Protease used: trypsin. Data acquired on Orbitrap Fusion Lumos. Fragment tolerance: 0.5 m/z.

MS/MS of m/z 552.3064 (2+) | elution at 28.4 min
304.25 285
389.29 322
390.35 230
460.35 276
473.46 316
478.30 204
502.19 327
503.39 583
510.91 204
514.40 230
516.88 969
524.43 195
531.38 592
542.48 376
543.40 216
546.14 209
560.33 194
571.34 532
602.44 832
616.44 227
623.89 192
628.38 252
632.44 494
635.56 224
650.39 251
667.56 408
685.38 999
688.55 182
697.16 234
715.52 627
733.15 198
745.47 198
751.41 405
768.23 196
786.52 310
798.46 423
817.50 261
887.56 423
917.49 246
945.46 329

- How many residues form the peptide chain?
  It contains 11 residues.

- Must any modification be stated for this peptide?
  No, none.

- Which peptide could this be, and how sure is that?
  - TDTALVIGGTR | 99%

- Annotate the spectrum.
  b4 = 389.29 | b5 or y10²⁺ = 502.19 | y5 = 503.39 | y6 = 602.44 | y7 = 715.52 | y8 = 786.52 | y9 = 887.56

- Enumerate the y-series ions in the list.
  y5, y6, y7, y8 and y9.

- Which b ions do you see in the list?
  b4.

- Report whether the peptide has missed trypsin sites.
  Zero missed sites.

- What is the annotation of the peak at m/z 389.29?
  The signal at m/z 389.29 is annotated b4: the first 4 residues (TDTA), charge 1+.